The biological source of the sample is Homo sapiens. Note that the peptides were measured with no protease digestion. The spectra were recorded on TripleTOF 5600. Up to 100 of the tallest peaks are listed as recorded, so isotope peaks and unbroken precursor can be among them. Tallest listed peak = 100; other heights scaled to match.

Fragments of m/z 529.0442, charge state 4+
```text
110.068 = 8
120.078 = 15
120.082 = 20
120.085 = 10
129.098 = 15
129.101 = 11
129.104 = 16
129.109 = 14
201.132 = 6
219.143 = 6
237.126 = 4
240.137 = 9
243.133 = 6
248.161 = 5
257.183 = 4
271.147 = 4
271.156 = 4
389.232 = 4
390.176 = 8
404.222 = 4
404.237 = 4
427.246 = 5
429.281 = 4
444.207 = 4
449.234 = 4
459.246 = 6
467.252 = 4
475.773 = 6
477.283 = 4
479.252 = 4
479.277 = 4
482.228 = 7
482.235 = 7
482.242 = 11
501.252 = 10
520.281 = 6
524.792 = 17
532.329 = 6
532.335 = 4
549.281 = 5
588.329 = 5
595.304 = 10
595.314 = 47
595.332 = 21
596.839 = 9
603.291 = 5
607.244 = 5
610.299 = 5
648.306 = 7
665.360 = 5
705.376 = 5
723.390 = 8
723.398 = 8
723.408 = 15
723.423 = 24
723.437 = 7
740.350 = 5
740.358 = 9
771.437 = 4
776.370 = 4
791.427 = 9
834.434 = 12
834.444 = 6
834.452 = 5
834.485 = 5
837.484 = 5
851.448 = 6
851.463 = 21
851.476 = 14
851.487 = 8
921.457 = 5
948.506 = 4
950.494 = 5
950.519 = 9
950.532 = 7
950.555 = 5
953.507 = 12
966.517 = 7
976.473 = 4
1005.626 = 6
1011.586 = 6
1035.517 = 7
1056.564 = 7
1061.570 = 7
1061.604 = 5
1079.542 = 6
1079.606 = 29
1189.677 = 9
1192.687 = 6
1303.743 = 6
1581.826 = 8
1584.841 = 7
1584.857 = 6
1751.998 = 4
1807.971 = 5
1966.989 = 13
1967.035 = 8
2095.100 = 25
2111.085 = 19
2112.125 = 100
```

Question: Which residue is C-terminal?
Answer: It is leucine or isoleucine (L/I).

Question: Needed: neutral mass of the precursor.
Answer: 2112.148 Da, which is the difference m/z − 1.00728 multiplied by 4.

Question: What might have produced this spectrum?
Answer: {"KQFKNFQIEVQKGRYSL": 0.99}

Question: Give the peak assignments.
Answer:
- y5, 595.314
- y6, 723.408
- y7, 851.476
- y8, 950.532
- y8++, 475.773
- y9, 1079.606
- y10, 1192.687
- y10++, 596.839
- y13, 1581.826
- y13++, 791.427
- b3, 404.222
- b4, 532.329
- b7, 921.457
- y4-H2O, 520.281
- y6-H2O, 705.376
- y7-NH3, 834.444
- y8-NH3++, 467.252
- y9-H2O, 1061.570
- y10-NH3++, 588.329
- y11-NH3, 1303.743
- y16-H2O, 1967.035
- b2-NH3, 240.137
- b2-H2O++, 120.078
- precursor-NH3++++, 524.792
- int NFQ, 390.176
- F immonium, 120.082